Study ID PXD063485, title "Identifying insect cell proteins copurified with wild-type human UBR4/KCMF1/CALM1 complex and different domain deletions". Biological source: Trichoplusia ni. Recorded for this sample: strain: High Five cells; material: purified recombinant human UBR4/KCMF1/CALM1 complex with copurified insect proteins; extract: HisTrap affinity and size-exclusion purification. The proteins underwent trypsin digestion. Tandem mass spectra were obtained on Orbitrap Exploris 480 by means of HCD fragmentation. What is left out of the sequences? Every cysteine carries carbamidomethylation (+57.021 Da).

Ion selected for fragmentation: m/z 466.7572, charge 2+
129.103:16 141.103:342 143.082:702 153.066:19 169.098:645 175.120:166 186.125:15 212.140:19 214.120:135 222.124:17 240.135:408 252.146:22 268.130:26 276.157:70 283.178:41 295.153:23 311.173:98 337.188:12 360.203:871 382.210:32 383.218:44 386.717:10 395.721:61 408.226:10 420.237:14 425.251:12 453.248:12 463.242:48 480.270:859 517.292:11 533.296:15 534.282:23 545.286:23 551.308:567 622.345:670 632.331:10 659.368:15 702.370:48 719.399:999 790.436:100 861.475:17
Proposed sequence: AAAPAAPAHR (99%)
Precursor mass error: +1.1 ppm; Intensity explained: 97%; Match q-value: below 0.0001; Taxon: Trichoplusia ni; Measured neutral mass: 931.500 Da; Residues whose order the peaks leave open: A8-H9
Assigned peaks:
- 175.120: y1+
- 383.218: y3+
- 480.270: y4+
- 551.308: y5+
- 276.157: y5++
- 622.345: y6+
- 719.399: y7+
- 360.203: y7++
- 790.436: y8+
- 395.721: y8++
- 861.475: y9+
- 143.082: b2+
- 214.120: b3+
- 311.173: b4+
- 382.210: b5+
- 453.248: b6+
- 295.153: y2-NH3+
- 463.242: y4-NH3+
- 534.282: y5-NH3+
- 702.370: y7-NH3+
- 186.125: a3+
- 283.178: a4+
- 425.251: a6+
- 141.103: int. AP-CO
- 169.098: int. AP
- 240.135: int. AAP
- 337.188: int. PAAP
- 408.226: int. PAAPA
- 545.286: int. PAAPAH